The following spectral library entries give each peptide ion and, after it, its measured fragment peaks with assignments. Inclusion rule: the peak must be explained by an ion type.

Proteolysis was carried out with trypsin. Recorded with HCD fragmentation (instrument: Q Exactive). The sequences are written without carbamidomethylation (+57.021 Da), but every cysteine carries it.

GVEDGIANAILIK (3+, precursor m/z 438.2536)
102.06 6 imm. E
129.10 100 a2
130.09 15 y1-NH3
143.12 10 internal GI-CO
147.11 34 y1
157.10 25 b2
157.13 5 internal IA-CO
158.09 4 internal AN-CO
171.11 3 internal GI
185.13 6 internal IA
186.09 13 internal AN
199.18 11 internal IL-CO
201.12 66 internal VE-CO
227.07 10 internal ED-H2O
227.17 8 internal IL
229.12 11 internal VE
242.19 3 y2-H2O
245.08 4 internal ED
257.12 7 internal ANA
260.20 22 y2
284.09 4 internal EDG-H2O
286.14 4 b3
298.21 6 internal AIL
299.17 13 internal IAN
302.10 6 internal EDG
370.21 7 internal IANA
373.28 23 y3
412.25 6 internal NAIL
430.19 3 a5
458.19 5 b5
486.36 10 y4
543.28 4 a6
557.40 10 y5
571.27 3 b6
671.44 12 y6
725.45 3 y7-NH3
742.48 14 y7
P(correct): 99%

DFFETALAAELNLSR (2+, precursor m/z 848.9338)
120.08 100 imm. F
157.13 7 internal AL-CO
173.09 8 internal TA
173.13 7 internal LS-CO
175.12 26 y1
185.13 12 internal AL
200.14 11 internal LN-CO
201.12 11 internal LS
213.09 14 internal ET-H2O
215.14 11 internal EL-CO
228.13 11 internal LN
231.10 84 internal ET
235.11 69 a2
243.13 7 internal EL
249.12 13 internal FE-CO
262.15 16 y2
263.10 58 b2
267.15 8 internal FF-CO
268.17 7 internal TAL-H2O
277.12 38 internal FE
286.18 7 internal TAL
295.14 8 internal FF
360.15 18 internal FET-H2O
375.24 8 y3
378.16 12 internal FET
410.17 22 b3
424.19 6 internal FFE
489.28 18 y4
602.36 27 y5
622.25 7 b5-H2O
693.29 12 b6-H2O
711.30 8 b6
731.40 31 y6
802.44 76 y7
873.48 95 y8
986.56 67 y9
1057.60 40 y10
1158.65 39 y11
1287.69 19 y12
P(correct): 99%

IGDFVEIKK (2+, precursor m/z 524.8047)
84.08 7 imm. K-NH3
86.10 100 imm. L/I
120.08 6 imm. F
129.10 22 y1-H2O
130.09 4 y1-NH3
143.12 5 a2
147.11 7 y1
171.11 9 b2
219.15 1 internal FV-CO
229.12 2 internal VE
235.11 3 internal DF-CO
242.19 4 internal IK
247.14 1 internal FV
257.20 1 y2-H2O
263.10 2 internal DF
275.21 7 y2
286.14 8 b3
320.12 3 internal GDF
362.17 1 internal DFV
376.19 3 internal FVE
382.24 2 y6++
388.29 5 y3
419.19 3 internal GDFV
439.75 2 y7++
468.26 3 y8++
491.21 3 internal DFVE
499.32 1 y4-H2O
517.33 5 y4
616.40 5 y5
661.32 3 b6
763.47 4 y6
878.50 4 y7
935.52 16 y8
P(correct): 99%